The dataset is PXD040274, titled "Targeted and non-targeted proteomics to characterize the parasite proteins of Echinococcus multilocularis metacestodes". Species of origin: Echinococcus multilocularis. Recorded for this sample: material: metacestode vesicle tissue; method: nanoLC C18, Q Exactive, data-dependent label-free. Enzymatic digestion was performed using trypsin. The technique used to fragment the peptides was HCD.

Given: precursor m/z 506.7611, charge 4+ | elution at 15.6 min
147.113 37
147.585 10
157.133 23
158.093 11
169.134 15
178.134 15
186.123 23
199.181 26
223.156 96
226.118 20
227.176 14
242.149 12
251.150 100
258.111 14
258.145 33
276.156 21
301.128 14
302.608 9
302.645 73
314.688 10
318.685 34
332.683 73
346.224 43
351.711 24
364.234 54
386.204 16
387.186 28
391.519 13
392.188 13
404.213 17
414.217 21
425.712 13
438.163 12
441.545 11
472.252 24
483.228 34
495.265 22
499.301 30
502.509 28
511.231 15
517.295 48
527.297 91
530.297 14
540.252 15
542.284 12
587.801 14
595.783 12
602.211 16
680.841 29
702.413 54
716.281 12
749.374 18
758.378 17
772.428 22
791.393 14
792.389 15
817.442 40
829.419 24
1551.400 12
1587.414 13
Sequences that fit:
  HLIYHADDNKDGKLQEK 99%
Modifications: none
Chemical formula: C88H138N26O29
Calculated monoisotopic mass: 2023.0123 Da
Intensity explained: 71%
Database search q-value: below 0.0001
Protein match: Reticulocalbin-3 (EmuJ_000781500, A0A068YDE7)
Protein positions: 274-290
Organism: Echinococcus multilocularis
Order not shown by the fragments: H1-L2, A6-D7, G12-K13
Peak assignments: 147.11 y1, 186.12 internal-GK, 199.18 internal-LI-28, 223.16 a2, 227.18 internal-LI, 242.15 internal-LQ, 251.15 b2, 258.11 internal-QE, 258.15 y2-18, 276.16 y2, 301.13 internal-YH, 314.69 y5-17^2, 332.68 b5^2, 346.22 b3-18, 351.71 y6^2, 364.23 b3, 386.20 y3-18, 387.19 y3-17, 404.21 y3, 414.22 internal-IYH, 425.71 b7^2, 441.55 b11^3, 483.23 b8^2, 499.30 a4, 502.51 prec-17^4, 517.30 y4, 527.30 b4, 530.30 y9^2, 540.25 b9^2, 587.80 y10^2, 595.78 b10-17^2, 680.84 y12^2, 702.41 y6, 749.37 y13^2, 817.44 y7